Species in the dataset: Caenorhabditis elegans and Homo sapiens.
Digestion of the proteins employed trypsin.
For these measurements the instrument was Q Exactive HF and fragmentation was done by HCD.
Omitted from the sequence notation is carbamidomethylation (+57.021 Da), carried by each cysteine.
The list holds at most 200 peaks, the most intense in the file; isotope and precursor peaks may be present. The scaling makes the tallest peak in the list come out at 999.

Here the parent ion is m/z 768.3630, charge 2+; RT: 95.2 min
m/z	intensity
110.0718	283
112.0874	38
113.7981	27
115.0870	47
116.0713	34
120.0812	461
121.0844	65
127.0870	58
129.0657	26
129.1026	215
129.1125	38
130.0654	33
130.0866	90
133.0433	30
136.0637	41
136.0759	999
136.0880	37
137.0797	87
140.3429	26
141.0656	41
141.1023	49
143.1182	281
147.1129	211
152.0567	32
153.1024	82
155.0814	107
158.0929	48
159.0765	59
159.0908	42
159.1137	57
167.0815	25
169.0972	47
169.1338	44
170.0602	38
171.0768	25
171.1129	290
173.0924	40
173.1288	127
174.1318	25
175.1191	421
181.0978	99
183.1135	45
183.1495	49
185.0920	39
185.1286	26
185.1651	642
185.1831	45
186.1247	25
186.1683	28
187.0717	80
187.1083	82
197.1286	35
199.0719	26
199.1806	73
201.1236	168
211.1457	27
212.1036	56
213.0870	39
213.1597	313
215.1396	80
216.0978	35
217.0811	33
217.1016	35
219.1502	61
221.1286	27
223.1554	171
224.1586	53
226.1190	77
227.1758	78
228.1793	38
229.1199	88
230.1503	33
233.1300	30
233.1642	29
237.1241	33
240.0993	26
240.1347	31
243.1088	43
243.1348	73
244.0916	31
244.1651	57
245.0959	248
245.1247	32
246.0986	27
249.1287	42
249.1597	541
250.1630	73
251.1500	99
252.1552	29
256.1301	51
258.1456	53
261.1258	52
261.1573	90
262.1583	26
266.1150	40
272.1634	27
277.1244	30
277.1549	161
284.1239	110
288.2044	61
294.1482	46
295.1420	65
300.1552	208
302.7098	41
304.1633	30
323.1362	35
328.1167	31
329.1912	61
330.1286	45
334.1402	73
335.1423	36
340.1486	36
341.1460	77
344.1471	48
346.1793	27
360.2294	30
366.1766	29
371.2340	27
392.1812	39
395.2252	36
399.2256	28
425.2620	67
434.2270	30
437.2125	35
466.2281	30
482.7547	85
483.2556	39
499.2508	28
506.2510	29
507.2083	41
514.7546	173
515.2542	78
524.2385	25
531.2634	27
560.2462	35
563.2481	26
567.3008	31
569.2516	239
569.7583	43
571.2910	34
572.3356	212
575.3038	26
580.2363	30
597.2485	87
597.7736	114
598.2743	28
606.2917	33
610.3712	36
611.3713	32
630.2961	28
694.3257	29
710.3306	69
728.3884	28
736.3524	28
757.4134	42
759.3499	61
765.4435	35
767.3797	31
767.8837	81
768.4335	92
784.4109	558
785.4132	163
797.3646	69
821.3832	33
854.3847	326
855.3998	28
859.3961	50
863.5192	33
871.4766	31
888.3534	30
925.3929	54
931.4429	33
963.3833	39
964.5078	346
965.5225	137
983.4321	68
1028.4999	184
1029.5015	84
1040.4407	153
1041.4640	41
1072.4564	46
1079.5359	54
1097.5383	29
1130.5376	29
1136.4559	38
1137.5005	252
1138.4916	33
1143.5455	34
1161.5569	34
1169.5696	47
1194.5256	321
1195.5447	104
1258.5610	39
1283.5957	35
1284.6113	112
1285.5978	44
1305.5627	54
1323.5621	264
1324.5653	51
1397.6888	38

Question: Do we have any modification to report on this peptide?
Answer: None.

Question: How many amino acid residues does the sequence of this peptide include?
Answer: A total of 14 residues.

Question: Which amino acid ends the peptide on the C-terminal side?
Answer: Arginine, written R.

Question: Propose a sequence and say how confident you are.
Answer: VIEGPGEGSLCFDR [99%]

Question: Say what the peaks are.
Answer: immonium R-NH3 112.0874, immonium F 120.0812, immonium F isotope 121.0844, immonium R 129.1125, immonium C(cam) 133.0433, y1-NH3+ 158.0929, y1+ 175.1191, a2+ 185.1651, a2+ isotope 186.1683, int. GPG 212.1036, b2+ 213.1597, int. GSL-H2O 240.1347, int. GEG 244.0916, int. GSL 258.1456, int. EGP-H2O 266.1150, int. EGP 284.1239, int. IEG 300.1552, int. EGPG 341.1460, b4+ 399.2256, y3+ 437.2125, y10-H2O++ 560.2462, y10++ 569.2516, y10++ isotope 569.7583, y4+ 597.2485, y11++ 597.7736, y11++ isotope 598.2743, y5+ 710.3306, p-H2O++ 759.3499, y6+ 797.3646, y7+ 854.3847, y8+ 983.4321, y9+ 1040.4407, y10+ 1137.5005, y11+ 1194.5256, y12-H2O+ 1305.5627, y12+ 1323.5621, y12+ isotope 1324.5653

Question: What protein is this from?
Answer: Acetyl-coenzyme A synthetase (acs-19, Q18496, Caenorhabditis elegans), residues 486 to 499.

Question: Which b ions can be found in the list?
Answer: b2 and b4.

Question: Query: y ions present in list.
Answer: y1, y3, y4, y5, y6, y7, y8, y9, y10, y11 and y12.

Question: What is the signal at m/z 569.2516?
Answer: m/z 569.2516 = y10++; the last 10 residues (PGEGSLCFDR), charge 2+.